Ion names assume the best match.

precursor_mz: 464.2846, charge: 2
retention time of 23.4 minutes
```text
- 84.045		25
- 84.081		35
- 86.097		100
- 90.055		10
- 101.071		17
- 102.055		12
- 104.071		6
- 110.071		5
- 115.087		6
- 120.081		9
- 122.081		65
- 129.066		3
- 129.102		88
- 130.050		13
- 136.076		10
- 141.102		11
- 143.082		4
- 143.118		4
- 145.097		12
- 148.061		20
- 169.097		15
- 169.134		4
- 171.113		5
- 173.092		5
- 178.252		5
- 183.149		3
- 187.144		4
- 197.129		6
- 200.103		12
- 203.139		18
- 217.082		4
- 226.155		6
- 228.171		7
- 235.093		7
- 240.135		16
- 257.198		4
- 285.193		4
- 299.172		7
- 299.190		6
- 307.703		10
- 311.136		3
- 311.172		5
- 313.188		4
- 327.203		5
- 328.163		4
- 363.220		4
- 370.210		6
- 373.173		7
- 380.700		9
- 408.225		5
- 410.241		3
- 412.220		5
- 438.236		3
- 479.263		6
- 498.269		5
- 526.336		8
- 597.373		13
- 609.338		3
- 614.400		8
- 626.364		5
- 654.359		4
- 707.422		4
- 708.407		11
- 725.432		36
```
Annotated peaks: 84.05 -> imm(Q-17), 84.08 -> imm(K-17), 86.10 -> imm(L/I), 90.06 -> y1, 101.07 -> imm(Q), 203.14 -> y2, 228.17 -> b2, 257.20 -> a3, 285.19 -> b3, 299.17 -> internal GLQ, 299.19 -> b6^2, 313.19 -> y3-18, 328.16 -> internal QAQ, 363.22 -> b7^2, 370.21 -> internal GLQA, 526.34 -> b5, 597.37 -> b6, 707.42 -> b7-18, 708.41 -> b7-17, 725.43 -> b7
Top hit: VKGLQAQIA [firm]
Formula: C41H74N12O12
Explained intensity: 42%
Bond coverage: 6 of 8
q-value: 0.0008
From protein: Keratin, type I cytoskeletal 18 (KRT18, P05783)
Position in protein: 221-229
Taxon: Homo sapiens
Measured neutral mass: 926.555 Da

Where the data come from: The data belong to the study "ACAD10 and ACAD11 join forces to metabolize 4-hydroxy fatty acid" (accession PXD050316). The specimen is from Homo sapiens. The digesting enzyme was Glu-C. The peptide ions were fragmented by HCD; the mass spectrometer was Orbitrap Fusion Lumos.